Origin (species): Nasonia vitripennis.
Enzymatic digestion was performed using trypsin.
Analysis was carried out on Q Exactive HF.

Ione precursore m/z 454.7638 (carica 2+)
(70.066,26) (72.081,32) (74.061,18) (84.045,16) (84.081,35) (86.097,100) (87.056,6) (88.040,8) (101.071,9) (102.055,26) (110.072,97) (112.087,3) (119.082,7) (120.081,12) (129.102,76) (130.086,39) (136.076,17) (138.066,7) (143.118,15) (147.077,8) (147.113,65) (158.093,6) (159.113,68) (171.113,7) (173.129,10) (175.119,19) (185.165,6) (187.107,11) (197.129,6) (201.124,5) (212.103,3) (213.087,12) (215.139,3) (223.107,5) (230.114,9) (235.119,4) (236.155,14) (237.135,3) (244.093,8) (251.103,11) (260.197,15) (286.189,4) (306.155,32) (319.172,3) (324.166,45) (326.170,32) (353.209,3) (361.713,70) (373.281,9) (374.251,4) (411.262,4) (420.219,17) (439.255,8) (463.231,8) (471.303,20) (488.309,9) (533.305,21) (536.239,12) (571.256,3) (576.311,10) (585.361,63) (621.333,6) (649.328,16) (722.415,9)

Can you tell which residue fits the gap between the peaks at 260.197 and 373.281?
The distance between the peaks is 113.084, which fits the residue mass of leucine or isoleucine (L/I), 113.084.

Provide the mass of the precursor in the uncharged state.
907.513 Da, i.e. (m/z − 1.00728) × 2.

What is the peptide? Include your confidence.
SVHPDILK
Estimated probability: 0.99

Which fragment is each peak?
y(1) (147.113), y(2) (260.197), y(3) (373.281), y(4) (488.309), y(5) (585.361), y(6) (722.415), y(6)^2+ (361.713), b(2) (187.107), b(3) (324.166), b(5) (536.239), b(6) (649.328), y(1)-H2O (129.102), y(1)-NH3 (130.086), b(3)-H2O (306.155), a(2) (159.113), a(6) (621.333), internal PD (213.087), internal HP (235.119), internal VH (237.135), internal PDI (326.170), internal PDIL (439.255), internal HPDI (463.231), imm(P) (70.066), imm(V) (72.081), imm(K-NH3) (84.081), imm(L/I) (86.097), imm(D) (88.040), imm(H) (110.072)

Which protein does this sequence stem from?
Ribokinase (100115590, A0A7M7LIW0), residues 170 to 177.

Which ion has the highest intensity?
Peak at m/z 86.097, assigned imm(L/I): the immonium ion of leucine or isoleucine.

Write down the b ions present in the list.
b2, b3, b5 and b6.

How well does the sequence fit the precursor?
The m/z calculates to 454.7636, so the error is +0.4 ppm.